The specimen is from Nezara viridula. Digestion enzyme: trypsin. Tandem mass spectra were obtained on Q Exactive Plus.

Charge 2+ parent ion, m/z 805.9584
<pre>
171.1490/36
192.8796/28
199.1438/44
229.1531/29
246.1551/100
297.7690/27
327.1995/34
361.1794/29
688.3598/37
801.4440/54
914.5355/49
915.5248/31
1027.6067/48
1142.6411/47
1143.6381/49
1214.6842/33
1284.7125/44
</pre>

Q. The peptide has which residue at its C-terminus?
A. R (arginine).

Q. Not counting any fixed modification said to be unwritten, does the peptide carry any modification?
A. None.

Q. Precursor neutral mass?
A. The value is 1609.902 Da, the product of (m/z − 1.00728) and 2.

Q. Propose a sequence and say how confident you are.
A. VVQAADIILEVVDAR
Probability: 0.99

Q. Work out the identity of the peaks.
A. [(246.1551, "y2"), (801.4440, "y7"), (1143.6381, "y10 13C"), (914.5355, "y8"), (1027.6067, "y9"), (1142.6411, "y10"), (1284.7125, "y12"), (199.1438, "b2"), (688.3598, "y6"), (171.1490, "a2"), (327.1995, "b3"), (361.1794, "y3")]